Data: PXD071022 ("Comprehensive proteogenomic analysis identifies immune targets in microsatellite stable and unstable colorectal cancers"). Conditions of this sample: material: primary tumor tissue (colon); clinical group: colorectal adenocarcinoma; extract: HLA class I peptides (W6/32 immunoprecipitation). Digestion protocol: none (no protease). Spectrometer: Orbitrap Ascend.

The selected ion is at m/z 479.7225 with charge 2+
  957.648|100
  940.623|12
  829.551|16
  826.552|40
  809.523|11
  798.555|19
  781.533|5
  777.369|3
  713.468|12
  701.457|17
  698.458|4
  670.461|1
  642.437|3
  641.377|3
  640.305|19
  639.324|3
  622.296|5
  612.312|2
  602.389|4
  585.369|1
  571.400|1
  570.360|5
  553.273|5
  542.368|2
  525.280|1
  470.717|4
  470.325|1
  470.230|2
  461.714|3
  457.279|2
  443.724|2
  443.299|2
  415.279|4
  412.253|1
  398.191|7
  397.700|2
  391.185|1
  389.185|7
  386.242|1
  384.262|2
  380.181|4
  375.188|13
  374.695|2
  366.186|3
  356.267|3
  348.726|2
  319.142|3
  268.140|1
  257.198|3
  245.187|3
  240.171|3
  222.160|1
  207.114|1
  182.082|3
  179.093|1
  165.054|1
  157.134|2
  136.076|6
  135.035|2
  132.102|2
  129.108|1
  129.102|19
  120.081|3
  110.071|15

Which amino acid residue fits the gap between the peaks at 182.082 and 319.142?
The gap amounts to 137.060; the matching residue is histidine (H) at residue mass 137.059.

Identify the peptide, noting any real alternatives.
#1 (-17.03)-QREGVSHY (fairly high)

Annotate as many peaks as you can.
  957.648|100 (unknown)
  940.623|12 (unknown)
  829.551|16 (unknown)
  826.552|40 (unknown)
  809.523|11 (unknown)
  798.555|19 (unknown)
  781.533|5 (unknown)
  777.369|3 (b7)
  713.468|12 (unknown)
  701.457|17 (unknown)
  698.458|4 (unknown)
  670.461|1 (unknown)
  642.437|3 (unknown)
  641.377|3 (unknown)
  640.305|19 (b6)
  639.324|3 (unknown)
  622.296|5 (b6-H2O)
  612.312|2 (a6)
  602.389|4 (unknown)
  585.369|1 (unknown)
  571.400|1 (unknown)
  570.360|5 (unknown)
  553.273|5 (b5)
  542.368|2 (unknown)
  525.280|1 (a5)
  470.717|4 (precursor-H2O++)
  470.325|1 (unknown)
  470.230|2 (unknown)
  461.714|3 (unknown)
  457.279|2 (unknown)
  443.724|2 (unknown)
  443.299|2 (unknown)
  415.279|4 (unknown)
  412.253|1 (unknown)
  398.191|7 (unknown)
  397.700|2 (unknown)
  391.185|1 (unknown)
  389.185|7 (b7++)
  386.242|1 (unknown)
  384.262|2 (unknown)
  380.181|4 (b7-H2O++)
  375.188|13 (unknown)
  374.695|2 (unknown)
  366.186|3 (unknown)
  356.267|3 (unknown)
  348.726|2 (unknown)
  319.142|3 (y2)
  268.140|1 (b2)
  257.198|3 (unknown)
  245.187|3 (unknown)
  240.171|3 (unknown)
  222.160|1 (unknown)
  207.114|1 (unknown)
  182.082|3 (y1)
  179.093|1 (unknown)
  165.054|1 (unknown)
  157.134|2 (unknown)
  136.076|6 (Y immonium)
  135.035|2 (unknown)
  132.102|2 (unknown)
  129.108|1 (unknown)
  129.102|19 (unknown)
  120.081|3 (unknown)
  110.071|15 (H immonium)
Probable second peptide in the scan: KKVSKAAIL (2+), giving 132.102: y1, 245.187: y2, 257.198: b2, 356.267: b3, 443.299: b4, 602.389: y6, 701.457: y7, 713.468: b7, 826.552: b8, 829.551: y8